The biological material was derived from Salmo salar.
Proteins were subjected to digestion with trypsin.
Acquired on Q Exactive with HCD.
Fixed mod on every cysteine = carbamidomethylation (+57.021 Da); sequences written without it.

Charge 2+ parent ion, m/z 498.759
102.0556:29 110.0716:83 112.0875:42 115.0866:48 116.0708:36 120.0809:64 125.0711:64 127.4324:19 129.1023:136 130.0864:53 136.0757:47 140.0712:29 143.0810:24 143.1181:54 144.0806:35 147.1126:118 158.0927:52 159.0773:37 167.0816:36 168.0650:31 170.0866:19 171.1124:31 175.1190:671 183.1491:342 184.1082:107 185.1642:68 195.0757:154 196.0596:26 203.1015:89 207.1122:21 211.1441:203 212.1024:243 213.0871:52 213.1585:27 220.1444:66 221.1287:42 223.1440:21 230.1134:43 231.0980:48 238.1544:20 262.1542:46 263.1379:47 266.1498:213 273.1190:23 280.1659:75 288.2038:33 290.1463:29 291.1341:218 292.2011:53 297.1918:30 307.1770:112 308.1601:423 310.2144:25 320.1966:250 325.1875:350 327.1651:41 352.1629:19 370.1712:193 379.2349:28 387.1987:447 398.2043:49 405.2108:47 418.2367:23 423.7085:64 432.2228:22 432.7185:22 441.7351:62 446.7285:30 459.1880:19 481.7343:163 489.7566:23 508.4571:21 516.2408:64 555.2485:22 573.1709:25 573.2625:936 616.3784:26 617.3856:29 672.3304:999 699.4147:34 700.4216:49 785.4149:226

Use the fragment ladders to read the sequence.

The precursor's neutral mass is 995.503 Da, given m/z 498.759 and charge 2+.

The y ions, taken from the C-terminus, build up from water plus a proton (19.018):
y1 175.1190: +156.1012 = R
y2 290.1463: +115.0273 = D
y3 387.1987: +97.0524 = P
y4 516.2408: +129.0421 = E
y5 573.2625: +57.0217 = G
y6 672.3304: +99.0679 = V
y7 785.4149: +113.0845 = L/I
From the last y ion to the whole peptide (MH+): 211.10 = tentatively N + P, order unknown

Stepping through the b ions from the N-terminus, beginning from a proton (1.007):
b2 212.1024: +211.0951 = tentatively N + P, order unknown
b3 325.1875: +113.0851 = L/I

These steps get as far as <gap 211.0951>LVGEPDR, leaving the gaps open. L is written for L/I.

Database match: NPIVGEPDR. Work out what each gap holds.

NP accounts for the 211.0951 gap (calc. 211.096).
Calculated mass 995.504 Da; observed 995.503 Da.

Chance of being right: 99%
Peak assignments:
* 175.1190 = y1 +R
* 290.1463 = y2 +D
* 387.1987 = y3 +P
* 516.2408 = y4 +E
* 573.2625 = y5 +G
* 672.3304 = y6 +V
* 785.4149 = y7 +I
* 441.7351 = y8^2 +P
* 212.1024 = b2 +NP
* 325.1875 = b3 +I
* 158.0927 = y1-NH3
* 273.1190 = y2-NH3
* 370.1712 = y3-NH3
* 555.2485 = y5-H2O
* 195.0757 = b2-NH3
* 307.1770 = b3-H2O
* 308.1601 = b3-NH3
* 184.1082 = a2
* 297.1918 = a3
* 489.7566 = p-H2O^2
* 183.1491 = internal PI-CO
* 185.1642 = internal IV-CO
* 211.1441 = internal PI
* 213.0871 = internal PD
* 213.1585 = internal IV
* 310.2144 = internal PIV
* 102.0556 = imm(E)
* 112.0875 = imm(R-NH3)